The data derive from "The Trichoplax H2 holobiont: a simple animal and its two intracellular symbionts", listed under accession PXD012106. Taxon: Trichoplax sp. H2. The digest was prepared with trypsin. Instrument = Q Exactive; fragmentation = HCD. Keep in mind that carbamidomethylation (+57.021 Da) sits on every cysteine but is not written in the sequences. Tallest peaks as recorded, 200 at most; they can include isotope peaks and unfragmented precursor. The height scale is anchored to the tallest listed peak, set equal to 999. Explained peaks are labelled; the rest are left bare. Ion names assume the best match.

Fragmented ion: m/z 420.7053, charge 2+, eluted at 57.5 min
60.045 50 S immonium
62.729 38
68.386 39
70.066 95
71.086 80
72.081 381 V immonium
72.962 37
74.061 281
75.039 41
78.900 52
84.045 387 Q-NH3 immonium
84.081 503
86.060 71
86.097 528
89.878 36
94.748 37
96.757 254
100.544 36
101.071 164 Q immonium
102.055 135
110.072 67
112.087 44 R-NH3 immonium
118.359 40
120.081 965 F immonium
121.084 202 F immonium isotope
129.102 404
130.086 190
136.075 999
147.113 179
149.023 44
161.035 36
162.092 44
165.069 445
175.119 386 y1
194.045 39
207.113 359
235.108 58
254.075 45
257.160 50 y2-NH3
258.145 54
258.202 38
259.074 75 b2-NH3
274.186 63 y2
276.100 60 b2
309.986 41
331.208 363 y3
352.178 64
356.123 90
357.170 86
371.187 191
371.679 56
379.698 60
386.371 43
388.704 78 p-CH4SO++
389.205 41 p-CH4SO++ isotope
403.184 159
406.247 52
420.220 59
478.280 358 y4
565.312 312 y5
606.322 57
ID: M[Oxidation]QSFGVR [99%]
Error: +0.1 ppm
Explained intensity: 39%
Protein: D-3-phosphoglycerate dehydrogenase (TRIADDRAFT_37449, B3RTC6)
Location: 162-168
Neutral mass: 839.396 Da
Residues whose order the peaks leave open: M1-Q2